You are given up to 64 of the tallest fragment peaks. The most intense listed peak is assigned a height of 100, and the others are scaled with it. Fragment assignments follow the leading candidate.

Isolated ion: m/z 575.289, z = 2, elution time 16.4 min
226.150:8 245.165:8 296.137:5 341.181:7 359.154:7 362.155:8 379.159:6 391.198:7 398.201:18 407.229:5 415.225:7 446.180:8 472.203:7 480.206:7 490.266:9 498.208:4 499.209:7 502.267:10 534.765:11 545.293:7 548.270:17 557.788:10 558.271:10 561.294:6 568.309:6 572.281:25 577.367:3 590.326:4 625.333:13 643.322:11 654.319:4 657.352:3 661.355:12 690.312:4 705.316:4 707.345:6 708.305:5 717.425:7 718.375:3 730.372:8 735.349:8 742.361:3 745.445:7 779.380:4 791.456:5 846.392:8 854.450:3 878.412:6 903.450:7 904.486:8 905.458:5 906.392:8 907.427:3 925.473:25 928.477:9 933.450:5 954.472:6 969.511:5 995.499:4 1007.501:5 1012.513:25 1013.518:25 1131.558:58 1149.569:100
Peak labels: y4 (415.225), y7 +LYY (854.450), y8 +A (925.473), y9 +S (1012.513), b3 +HSA (296.137), b5 +LY (572.281), b6 +Y (735.349), y3-NH3 (341.181), y4-NH3 (398.201), y9-NH3 (995.499), p (1149.569), y9 isotope (1013.518)
Best candidate: HSALYYGNPK 99%
Elemental formula: C53H76N14O15
Monoisotopic mass: 1148.5615 Da
Backbone bonds with an ion: 5 of 9
Protein: Ankyrin repeat-containing protein (SAMN05444388_10890, A0A1M5RBX3)
Observed mass: 1148.563 Da
Residues the ladder does not order: L4-Y5, G7-K10
Looks chimeric with: FVDKIDSQAK, 2+, precursor 575.81. Ions: b4 (490.266), y5 (548.270), y6 (661.355), b6 (718.375)

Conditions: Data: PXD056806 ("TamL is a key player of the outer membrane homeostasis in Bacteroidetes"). The sample comes from Flavobacterium johnsoniae. Conditions of this sample: medium: CYE medium. The protease used was trypsin. Instrument = timsTOF Pro.